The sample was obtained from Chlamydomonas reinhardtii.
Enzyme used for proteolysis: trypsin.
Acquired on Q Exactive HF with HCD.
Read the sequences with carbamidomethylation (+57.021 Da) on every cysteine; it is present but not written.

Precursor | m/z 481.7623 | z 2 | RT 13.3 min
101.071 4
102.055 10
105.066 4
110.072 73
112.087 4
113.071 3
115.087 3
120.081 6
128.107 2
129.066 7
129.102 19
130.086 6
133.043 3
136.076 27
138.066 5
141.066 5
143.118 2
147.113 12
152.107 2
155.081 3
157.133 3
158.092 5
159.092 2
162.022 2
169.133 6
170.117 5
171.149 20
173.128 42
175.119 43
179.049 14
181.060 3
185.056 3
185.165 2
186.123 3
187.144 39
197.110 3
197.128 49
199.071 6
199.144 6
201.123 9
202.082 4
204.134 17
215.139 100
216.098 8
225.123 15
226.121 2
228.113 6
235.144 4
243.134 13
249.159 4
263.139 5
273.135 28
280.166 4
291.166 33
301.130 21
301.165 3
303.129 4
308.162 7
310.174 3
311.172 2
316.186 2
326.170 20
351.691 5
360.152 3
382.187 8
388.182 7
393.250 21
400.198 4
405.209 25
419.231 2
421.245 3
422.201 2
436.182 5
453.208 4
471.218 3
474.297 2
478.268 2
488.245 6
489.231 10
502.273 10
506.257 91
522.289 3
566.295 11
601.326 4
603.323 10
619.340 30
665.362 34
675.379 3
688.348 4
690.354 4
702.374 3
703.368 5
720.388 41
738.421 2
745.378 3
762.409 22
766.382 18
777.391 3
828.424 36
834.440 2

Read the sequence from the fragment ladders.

Precursor m/z = 481.7623, charge = 2+, neutral mass = 961.510 Da.

We read the y series from the C-terminus, starting from water plus a proton (19.018):
y1 147.113: +128.095 = K
y2 204.134: +57.021 = G
y3 291.166: +87.032 = S
y4 405.209: +114.043 = N
y5 506.257: +101.048 = T
y6 619.340: +113.083 = L/I
y7 720.388: +101.048 = T
Interval from the last y ion to the full peptide (MH+): 242.13 = tentatively E + L/I, or K + N, order unknown

Reading, N- to C-terminus: [242.13]TLTNSGK (unresolved stretches are given as masses). Mass does not tell L from I, so L stands for either.

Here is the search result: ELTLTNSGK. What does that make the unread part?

242.13 Da is EL, whose residues add up to 242.127.
Total: 961.508 Da calculated, 961.510 Da from the precursor.

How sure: near certain
Matched peaks: a1 102.055, y1-H2O 129.102, y1-NH3 130.086, y1 147.113, y2-H2O 186.123, y2 204.134, a2 215.139, b2-H2O 225.123, b2 243.134, y3 291.166, y6-H2O²⁺ 301.165, internal-TNS 303.129, y6²⁺ 310.174, a3 316.186, b3-H2O 326.170, y7-H2O²⁺ 351.691, internal-TNSG 360.152, y4-NH3 388.182, y4 405.209, y5-H2O 488.245, y5-NH3 489.231, y5 506.257, y6-H2O 601.326, y6 619.340, y7-H2O 702.374, y7-NH3 703.368, y7 720.388